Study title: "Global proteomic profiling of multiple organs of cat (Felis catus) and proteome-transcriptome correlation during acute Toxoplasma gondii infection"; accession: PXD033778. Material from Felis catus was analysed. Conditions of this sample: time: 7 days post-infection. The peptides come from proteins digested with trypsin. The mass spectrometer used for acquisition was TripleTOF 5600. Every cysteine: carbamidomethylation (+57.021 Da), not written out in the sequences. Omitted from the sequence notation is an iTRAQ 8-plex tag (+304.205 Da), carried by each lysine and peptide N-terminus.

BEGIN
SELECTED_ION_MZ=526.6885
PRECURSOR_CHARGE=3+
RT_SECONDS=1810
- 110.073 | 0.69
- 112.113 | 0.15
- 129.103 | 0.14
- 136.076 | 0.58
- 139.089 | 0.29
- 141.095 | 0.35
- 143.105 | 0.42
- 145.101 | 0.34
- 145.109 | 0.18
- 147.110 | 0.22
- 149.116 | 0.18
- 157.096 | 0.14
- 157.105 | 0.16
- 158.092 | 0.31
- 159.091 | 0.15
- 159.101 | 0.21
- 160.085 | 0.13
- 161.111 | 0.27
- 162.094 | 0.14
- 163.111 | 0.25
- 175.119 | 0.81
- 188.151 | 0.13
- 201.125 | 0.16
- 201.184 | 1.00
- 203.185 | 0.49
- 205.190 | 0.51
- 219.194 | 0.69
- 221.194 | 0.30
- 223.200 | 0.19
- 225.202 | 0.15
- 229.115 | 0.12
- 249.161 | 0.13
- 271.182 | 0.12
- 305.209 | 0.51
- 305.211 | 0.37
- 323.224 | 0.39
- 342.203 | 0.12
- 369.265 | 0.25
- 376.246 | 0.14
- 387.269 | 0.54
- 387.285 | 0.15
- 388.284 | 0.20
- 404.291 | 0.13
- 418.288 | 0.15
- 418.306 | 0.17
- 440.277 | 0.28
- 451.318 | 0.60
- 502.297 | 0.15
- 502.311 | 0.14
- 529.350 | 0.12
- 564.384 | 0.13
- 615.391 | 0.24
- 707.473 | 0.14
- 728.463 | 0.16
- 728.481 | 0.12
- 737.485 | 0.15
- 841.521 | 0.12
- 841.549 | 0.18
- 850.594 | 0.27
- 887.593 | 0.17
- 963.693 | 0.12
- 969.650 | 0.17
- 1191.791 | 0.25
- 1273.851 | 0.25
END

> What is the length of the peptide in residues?
8 residues long.

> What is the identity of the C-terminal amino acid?
That is arginine (R).

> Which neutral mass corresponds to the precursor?
By the relation M = (m/z − 1.00728) × 3, M is 1577.044 Da.

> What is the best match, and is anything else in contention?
{"KLIIDVIR": 0.99}

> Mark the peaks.
y1-NH3 (158.092) | y1 (175.119) | y2-NH3 (271.182) | intact tag (305.211) | int. IID (342.203) | b1++ (369.265) | y3 (387.269) | y4 (502.297) | y5 (615.391) | y6 (728.463) | y7 (841.549) | b2 (850.594) | b3 (963.693) | b5 (1191.791) | b6-NH3 (1273.851)

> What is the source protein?
IQ motif containing GTPase activating protein 2 (IQGAP2, A0ABI7Z515), residues 1353 to 1360.

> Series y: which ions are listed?
y1, y3, y4, y5, y6 and y7.

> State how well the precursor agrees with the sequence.
The error is -3.4 ppm, given a calculated m/z of 526.6903.

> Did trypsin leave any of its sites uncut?
Yes; the enzyme missed 1, after K1.